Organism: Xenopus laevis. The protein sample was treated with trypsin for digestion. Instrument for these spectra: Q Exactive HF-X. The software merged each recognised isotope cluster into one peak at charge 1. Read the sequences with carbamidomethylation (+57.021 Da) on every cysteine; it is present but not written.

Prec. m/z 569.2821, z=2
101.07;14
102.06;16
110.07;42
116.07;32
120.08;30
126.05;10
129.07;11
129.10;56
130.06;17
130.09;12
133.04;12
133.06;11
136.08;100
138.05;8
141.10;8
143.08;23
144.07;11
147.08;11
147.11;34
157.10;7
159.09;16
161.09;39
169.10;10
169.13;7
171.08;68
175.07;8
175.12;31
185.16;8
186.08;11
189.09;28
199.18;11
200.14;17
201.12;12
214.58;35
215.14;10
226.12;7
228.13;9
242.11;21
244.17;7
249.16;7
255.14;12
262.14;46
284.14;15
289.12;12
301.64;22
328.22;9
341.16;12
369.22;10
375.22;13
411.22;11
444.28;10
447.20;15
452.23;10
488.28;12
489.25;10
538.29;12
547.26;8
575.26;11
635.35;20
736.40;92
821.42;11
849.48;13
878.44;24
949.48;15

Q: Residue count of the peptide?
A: It has 10 residues.

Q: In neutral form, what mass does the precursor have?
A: With 1.00728 as the proton mass, (m/z − 1.00728) × 2 = 1136.550 Da.

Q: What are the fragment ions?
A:
m/z 129.10: y1-18
m/z 130.09: y1-17
m/z 136.08: Y immonium
m/z 147.11: y1
m/z 159.09: W immonium
m/z 161.09: a2
m/z 171.08: b2-18
m/z 189.09: b2
m/z 226.12: internal AGP
m/z 242.11: b3-18
m/z 262.14: y2
m/z 341.16: internal GPW
m/z 375.22: y3
m/z 411.22: y6^2
m/z 447.20: internal PWY
m/z 538.29: y4
m/z 821.42: y6
m/z 878.44: y7
m/z 949.48: y8

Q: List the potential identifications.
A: STAGPWYIN(+0.98)K (very strong, 99%)